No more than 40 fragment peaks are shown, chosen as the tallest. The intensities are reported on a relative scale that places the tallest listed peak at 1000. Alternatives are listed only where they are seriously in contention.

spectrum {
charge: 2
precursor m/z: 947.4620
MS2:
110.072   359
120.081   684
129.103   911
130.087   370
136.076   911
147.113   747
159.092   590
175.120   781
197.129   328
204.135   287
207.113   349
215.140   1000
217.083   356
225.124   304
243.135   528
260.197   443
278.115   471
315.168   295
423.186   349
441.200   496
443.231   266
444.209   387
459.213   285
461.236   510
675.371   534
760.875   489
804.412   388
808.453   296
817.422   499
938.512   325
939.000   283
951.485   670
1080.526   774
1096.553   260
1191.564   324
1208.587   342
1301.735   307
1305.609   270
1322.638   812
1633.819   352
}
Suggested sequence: ELTDLNQEFETLQE[Carbamidomethyl]K
Certainty: toss-up
Other possibilities: ELTDLNQEFETLQEK[Carbamidomethyl] (long shot)
Observed mass: 1892.909 Da
Fragment ions (first sequence):
147.113: y1
461.236: y3
675.371: y5
804.412: y6
951.485: y7
1080.526: y8
1208.587: y9
1322.638: y10
243.135: b2
459.213: b4
129.103: y1-H2O
130.087: y1-NH3
315.168: y2-H2O
443.231: y3-H2O
444.209: y3-NH3
1191.564: y9-NH3
1305.609: y10-NH3
225.124: b2-H2O
441.200: b4-H2O
215.140: a2
217.083: int(TD)
120.081: imm. F

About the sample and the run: Sample: Homo sapiens. Sample details: material: integrin adhesion complexes from keratinocytes; time: 72 h culture; extract: DTBP-crosslinked integrin adhesion complex isolation, in-gel trypsin digestion. The protease used was trypsin. The spectra were recorded on Q Exactive HF.